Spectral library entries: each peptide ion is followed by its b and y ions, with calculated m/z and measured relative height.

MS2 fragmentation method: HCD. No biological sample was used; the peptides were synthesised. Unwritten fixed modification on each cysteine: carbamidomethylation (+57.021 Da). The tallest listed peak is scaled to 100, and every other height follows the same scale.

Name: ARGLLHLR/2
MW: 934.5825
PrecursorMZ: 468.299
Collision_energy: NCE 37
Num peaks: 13
175.119 100 y1
228.146 7 b2
285.167 7 b3
288.203 19 y2
324.701 30 b6(2+)
425.262 17 y3
432.780 11 y7(2+)
511.335 50 b5
538.346 27 y4
648.394 49 b6
651.430 9 y5
708.452 64 y6
761.478 11 b7

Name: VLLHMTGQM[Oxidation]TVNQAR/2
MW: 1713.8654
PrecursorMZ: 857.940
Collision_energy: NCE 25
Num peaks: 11
175.119 8 y1
463.303 35 b4
488.258 22 y4
594.343 30 b5
688.374 7 y6
695.322 100 y12(2+)
751.864 68 y13(2+)
835.409 7 y7
1020.489 31 y9
1121.537 62 y10
1252.577 40 y11

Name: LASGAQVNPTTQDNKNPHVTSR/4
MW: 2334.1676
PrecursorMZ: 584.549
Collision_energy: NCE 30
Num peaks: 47
175.119 4 y1
185.128 62 b2
262.151 3 y2
272.160 8 b3
300.167 3 y5(2+)
329.182 3 b4
348.693 12 y6(2+)
363.199 14 y3
400.219 4 b5
405.714 4 y7(2+)
462.267 12 y4
466.236 4 y12(3+)
469.762 2 y8(2+)
499.918 2 y13(3+)
526.783 10 y9(2+)
528.278 6 b6
532.269 48 y14(3+)
570.284 26 y15(3+)
584.297 37 y10(2+)
599.326 4 y5
603.306 16 y16(3+)
627.346 4 b7
645.993 13 y17(3+)
648.326 11 y11(2+)
658.333 3 b19(3+)
669.672 8 y18(3+)
688.679 11 y19(3+)
696.379 25 y6
698.850 30 y12(2+)
717.689 26 y20(3+)
721.026 1 b21(3+)
741.368 12 y21(3+)
741.389 12 b8
749.374 11 y13(2+)
797.900 100 y14(2+)
810.422 12 y7
854.922 61 y15(2+)
904.456 29 y16(2+)
938.517 1 y8
968.485 6 y17(2+)
1004.004 2 y18(2+)
1032.515 1 y19(2+)
1052.560 3 y9
1167.587 2 y10
1168.596 1 b12
1295.645 1 y11
1396.693 1 y12

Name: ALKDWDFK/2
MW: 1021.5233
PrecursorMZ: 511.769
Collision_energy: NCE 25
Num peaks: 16
147.113 12 y1
185.128 13 b2
294.181 100 y2
313.223 3 b3
365.182 1 b6(2+)
409.208 3 y3
419.708 48 y6(2+)
428.250 12 b4
476.250 18 y7(2+)
595.287 13 y4
614.330 3 b5
710.314 37 y5
729.357 73 b6
838.409 56 y6
876.425 6 b7
951.493 2 y7

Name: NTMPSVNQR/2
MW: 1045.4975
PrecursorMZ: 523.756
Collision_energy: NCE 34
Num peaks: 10
216.098 24 b2
303.178 1 y2
347.138 4 b3
350.690 15 y6(2+)
416.211 3 y7(2+)
417.220 3 y3
516.289 3 y4
603.321 11 y5
700.374 100 y6
831.414 15 y7